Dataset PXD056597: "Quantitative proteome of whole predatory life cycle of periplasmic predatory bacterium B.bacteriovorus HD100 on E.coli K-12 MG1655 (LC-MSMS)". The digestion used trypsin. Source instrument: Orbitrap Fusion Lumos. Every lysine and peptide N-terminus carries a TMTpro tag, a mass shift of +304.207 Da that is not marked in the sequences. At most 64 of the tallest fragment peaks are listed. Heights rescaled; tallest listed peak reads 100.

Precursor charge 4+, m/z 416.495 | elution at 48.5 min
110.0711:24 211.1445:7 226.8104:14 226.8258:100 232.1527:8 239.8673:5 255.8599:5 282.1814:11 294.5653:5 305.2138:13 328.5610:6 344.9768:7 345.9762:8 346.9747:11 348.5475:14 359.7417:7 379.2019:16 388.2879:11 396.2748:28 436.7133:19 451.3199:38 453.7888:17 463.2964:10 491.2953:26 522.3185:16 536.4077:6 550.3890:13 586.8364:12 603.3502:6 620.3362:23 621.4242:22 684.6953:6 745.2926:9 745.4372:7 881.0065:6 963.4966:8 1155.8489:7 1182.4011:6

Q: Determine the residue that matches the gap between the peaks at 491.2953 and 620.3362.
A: Gap of 129.0409 observed, consistent with residue mass 129.0426 for glutamate (E).

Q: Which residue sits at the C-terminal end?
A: Arginine, symbol R.

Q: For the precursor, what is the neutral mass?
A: The m/z less the proton mass (1.00728), all multiplied by 4, is 1661.951 Da.

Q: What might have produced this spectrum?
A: WEHDLAKR (very high)

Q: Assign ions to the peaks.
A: imm(H) = 110.0711, y3^3 = 226.8258, tag ion = 305.2138, y6^3 = 348.5475, b3^2 = 379.2019, y4^2 = 396.2748, b4^2 = 436.7133, y5^2 = 453.7888, a1 = 463.2964, b1 = 491.2953, y6^2 = 522.3185, y7^2 = 586.8364, b2 = 620.3362

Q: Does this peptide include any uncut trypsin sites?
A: 1 altogether: after K7.

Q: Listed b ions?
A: b1, b2, b3 and b4.